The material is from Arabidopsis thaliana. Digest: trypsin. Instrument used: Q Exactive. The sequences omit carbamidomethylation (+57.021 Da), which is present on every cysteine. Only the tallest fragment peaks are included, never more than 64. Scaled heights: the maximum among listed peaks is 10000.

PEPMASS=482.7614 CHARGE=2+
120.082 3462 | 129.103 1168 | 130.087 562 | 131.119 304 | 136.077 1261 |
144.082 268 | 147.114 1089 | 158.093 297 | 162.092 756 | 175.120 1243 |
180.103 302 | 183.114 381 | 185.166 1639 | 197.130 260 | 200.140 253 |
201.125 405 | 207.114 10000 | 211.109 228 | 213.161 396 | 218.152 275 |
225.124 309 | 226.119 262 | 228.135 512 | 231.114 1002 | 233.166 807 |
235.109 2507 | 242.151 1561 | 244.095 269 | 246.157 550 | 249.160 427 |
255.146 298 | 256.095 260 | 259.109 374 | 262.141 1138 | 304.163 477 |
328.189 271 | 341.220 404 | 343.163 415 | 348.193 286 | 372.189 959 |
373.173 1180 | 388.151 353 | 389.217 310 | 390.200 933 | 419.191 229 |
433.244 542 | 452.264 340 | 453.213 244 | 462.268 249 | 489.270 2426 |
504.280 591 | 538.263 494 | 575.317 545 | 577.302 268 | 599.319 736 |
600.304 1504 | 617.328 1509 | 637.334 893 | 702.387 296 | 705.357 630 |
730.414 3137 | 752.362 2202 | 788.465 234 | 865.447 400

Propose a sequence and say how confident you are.
1) SFLQVQDK: 99%

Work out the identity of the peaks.
  120.082 F immonium
  129.103 y1-18
  130.087 y1-17
  147.114 y1
  200.140 int. QV-28
  207.114 a2
  228.135 int. QV
  235.109 b2
  242.151 int. LQ
  244.095 int. QD
  262.141 y2
  341.220 int. LQV
  343.163 int. VQD
  348.193 b3
  372.189 y3-18
  373.173 y3-17
  389.217 int. FLQ
  390.200 y3
  489.270 y4
  575.317 b5
  599.319 y5-18
  600.304 y5-17
  617.328 y5
  730.414 y6

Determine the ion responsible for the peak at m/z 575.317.
The signal at m/z 575.317 corresponds to b5, namely the first 5 residues (SFLQV), charge 1+.

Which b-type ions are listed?
b2, b3 and b5.

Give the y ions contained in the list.
y1, y2, y3, y4, y5 and y6.